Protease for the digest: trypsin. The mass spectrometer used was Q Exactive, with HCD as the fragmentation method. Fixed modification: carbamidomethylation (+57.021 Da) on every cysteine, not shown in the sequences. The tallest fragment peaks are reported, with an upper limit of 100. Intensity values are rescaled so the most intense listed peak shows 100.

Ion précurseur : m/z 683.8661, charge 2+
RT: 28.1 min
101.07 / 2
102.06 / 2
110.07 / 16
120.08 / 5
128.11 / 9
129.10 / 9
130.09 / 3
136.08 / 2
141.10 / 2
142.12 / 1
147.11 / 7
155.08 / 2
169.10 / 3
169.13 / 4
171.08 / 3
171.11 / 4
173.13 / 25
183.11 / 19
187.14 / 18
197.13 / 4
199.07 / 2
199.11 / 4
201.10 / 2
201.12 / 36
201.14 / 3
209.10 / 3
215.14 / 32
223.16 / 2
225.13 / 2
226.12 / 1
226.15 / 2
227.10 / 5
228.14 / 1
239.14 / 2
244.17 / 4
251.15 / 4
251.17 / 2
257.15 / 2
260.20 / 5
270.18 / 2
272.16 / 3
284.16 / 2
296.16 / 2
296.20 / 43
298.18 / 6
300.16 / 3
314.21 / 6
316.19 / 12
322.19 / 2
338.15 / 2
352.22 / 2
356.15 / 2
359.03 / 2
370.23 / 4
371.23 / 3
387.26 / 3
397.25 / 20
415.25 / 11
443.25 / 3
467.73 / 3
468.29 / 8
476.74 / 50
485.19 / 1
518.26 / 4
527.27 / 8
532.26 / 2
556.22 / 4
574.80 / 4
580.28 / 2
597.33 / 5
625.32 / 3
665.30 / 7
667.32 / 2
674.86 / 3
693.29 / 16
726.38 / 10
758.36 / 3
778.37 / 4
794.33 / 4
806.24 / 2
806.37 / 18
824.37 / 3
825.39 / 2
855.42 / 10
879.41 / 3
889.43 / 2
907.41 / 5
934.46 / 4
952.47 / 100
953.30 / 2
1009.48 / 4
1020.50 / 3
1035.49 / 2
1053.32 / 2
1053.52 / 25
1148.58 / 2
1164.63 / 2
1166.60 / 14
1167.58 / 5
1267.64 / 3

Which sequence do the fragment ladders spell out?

Precursor m/z 683.8661 at 2+ works out to 1365.718 Da neutral mass.

y ladder as read from the C-terminus, with water plus a proton (19.018) as the base:
y1 147.11: +128.09 = K
y2 260.20: +113.09 = L/I
y3 397.25: +137.05 = H
y4 468.29: +71.04 = A
y5 597.33: +129.04 = E
y6 726.38: +129.05 = E
y7 855.42: +129.04 = E
y8 952.47: +97.05 = P
y9 1053.52: +101.05 = T
y10 1166.60: +113.08 = L/I
Gap between the last y ion and the whole peptide (MH+): 200.12 = maybe L/I + S, or T + V; order not shown

The b series goes from the N-terminus, and its starting value is a proton (1.007):
b2 201.12: +200.11 = maybe L/I + S, or T + V; order not shown
b3 314.21: +113.09 = L/I
b4 415.25: +101.04 = T

From these steps alone: <gap 200.11>LTPEEEAHLK. L = Leu or Ile.

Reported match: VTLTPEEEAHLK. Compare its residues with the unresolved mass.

The gap of 200.11 is VT, calculated 200.116.
The peptide's calculated mass is 1365.714 Da.

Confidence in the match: 0.99
Peak labels:
- y1, 147.11
- y2, 260.20
- y3, 397.25
- y4, 468.29
- y5, 597.33
- y6, 726.38
- y7, 855.42
- y8, 952.47
- y8²⁺, 476.74
- y9, 1053.52
- y9²⁺, 527.27
- y10, 1166.60
- b2, 201.12
- b3, 314.21
- b4, 415.25
- y1-H2O, 129.10
- y1-NH3, 130.09
- y8-H2O, 934.46
- y8-H2O²⁺, 467.73
- y9-H2O²⁺, 518.26
- y10-H2O²⁺, 574.80
- y11-H2O²⁺, 625.32
- b2-H2O, 183.11
- b3-H2O, 296.20
- a2, 173.13
- a4, 387.26
- parent-H2O²⁺, 674.86
- int TP-CO, 171.11
- int TL-CO, 187.14
- int TL-H2O, 197.13
- int TP, 199.11
- int AH, 209.10
- int TL, 215.14
- int HL-CO, 223.16
- int PE, 227.10
- int HL, 251.15
- int TLT-H2O, 298.18
- int TLT, 316.19
- int AHL, 322.19
- int EAH, 338.15
- int PEE, 356.15
- int PEEE, 485.19
- int PEEEA, 556.22
- int PEEEAH, 693.29
- imm. E, 102.06
- imm. H, 110.07